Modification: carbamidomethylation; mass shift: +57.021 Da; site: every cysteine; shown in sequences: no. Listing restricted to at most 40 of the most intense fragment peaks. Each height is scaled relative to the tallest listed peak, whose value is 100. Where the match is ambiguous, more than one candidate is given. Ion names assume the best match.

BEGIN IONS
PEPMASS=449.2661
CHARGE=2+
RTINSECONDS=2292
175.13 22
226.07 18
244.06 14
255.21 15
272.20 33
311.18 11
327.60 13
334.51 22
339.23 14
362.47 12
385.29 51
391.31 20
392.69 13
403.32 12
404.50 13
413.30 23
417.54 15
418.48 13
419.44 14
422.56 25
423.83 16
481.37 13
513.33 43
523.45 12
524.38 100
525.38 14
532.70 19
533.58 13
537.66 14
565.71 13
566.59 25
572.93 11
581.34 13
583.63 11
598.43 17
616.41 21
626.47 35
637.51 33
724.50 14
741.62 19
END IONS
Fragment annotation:
  175.13 y1 +R
  272.20 y2 +P
  385.29 y3 +I
  741.62 y6 +SIR
  244.06 b3 +[Formyl]-GAS
  513.33 b5 +IR
  626.47 b6 +I
  255.21 y2-NH3
  524.38 y4-NH3
  724.50 y6-NH3
  226.07 b3-H2O
  339.23 b4-H2O
  598.43 a6
  525.38 y4-NH3 13C
Call: [Formyl]-GASIRIPR
How sure: 90%
Theoretical neutral mass: 896.5192 Da
Share of listed intensity explained: 49%
Cleavages seen: 5 of 7
Protein: Glutamine synthetase (Glul, P15105)
Organism: Mus musculus
Observed mass: 896.518 Da
Stretches of unproven order: G1-A2, I4-R5

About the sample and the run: The study covers Mus musculus and Rattus norvegicus. Recorded for this sample: material: brain membrane fraction; treatment: affinity purification with anti-RTN4R; method: Orbitrap Elite, CID top10. The protease used was trypsin. Fragment m/z values are accurate only to about 0.5.